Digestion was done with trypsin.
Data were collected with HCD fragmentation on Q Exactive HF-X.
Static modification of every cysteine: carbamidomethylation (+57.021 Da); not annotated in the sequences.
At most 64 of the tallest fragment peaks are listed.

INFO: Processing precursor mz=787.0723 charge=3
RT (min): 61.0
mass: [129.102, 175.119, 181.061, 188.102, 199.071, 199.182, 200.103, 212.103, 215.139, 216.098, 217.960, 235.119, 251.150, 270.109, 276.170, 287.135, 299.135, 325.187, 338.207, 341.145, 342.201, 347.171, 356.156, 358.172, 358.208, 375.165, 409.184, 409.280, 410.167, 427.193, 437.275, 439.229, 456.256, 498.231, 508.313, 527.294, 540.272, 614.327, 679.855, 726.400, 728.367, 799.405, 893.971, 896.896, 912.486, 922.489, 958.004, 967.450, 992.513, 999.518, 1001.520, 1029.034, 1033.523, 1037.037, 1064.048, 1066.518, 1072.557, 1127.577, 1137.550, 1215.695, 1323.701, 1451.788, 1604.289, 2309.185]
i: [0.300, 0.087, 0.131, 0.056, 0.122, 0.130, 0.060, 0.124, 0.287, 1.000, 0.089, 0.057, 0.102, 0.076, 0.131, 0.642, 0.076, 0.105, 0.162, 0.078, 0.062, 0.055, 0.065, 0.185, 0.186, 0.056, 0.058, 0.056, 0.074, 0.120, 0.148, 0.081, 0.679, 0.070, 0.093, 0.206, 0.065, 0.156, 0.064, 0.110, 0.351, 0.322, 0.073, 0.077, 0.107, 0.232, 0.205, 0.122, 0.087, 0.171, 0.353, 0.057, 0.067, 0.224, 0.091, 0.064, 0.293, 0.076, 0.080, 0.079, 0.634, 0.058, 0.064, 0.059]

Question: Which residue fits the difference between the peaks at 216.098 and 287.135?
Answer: The gap equals 71.037 and corresponds to alanine (A), which has a residue mass of 71.037.

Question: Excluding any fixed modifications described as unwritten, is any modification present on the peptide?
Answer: No, nothing to report.

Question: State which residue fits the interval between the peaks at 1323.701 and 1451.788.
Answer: They sit 128.087 apart, and that matches lysine (K) (residue mass 128.095).

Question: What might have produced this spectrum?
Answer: SQAASAGSTFKPVQSLANSAPPSR
Reliability: firm, 99%

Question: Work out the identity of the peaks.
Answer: 175.119 y1, 188.102 a2, 199.071 b2-NH3, 200.103 int(QA), 216.098 b2, 270.109 b3-NH3, 276.170 int(FK), 287.135 b3, 325.187 int(PVQ), 341.145 b4-NH3, 358.172 b4, 427.193 b5-H2O, 439.229 y4-NH3, 456.256 y4, 498.231 b6-H2O, 527.294 y5, 614.327 y6, 726.400 y14++, 728.367 y7, 799.405 y8, 893.971 y17++, 912.486 y9, 922.489 y18++, 958.004 y19++, 992.513 y20-H2O++, 999.518 y10, 1001.520 y20++, 1037.037 y21++, 1064.048 y22-NH3++, 1072.557 y22++, 1127.577 y11, 1323.701 y13, 1451.788 y14

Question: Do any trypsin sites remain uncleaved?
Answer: No, none.

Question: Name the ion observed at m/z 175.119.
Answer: At m/z 175.119: y1, corresponding to the last residue (R), charge 1+.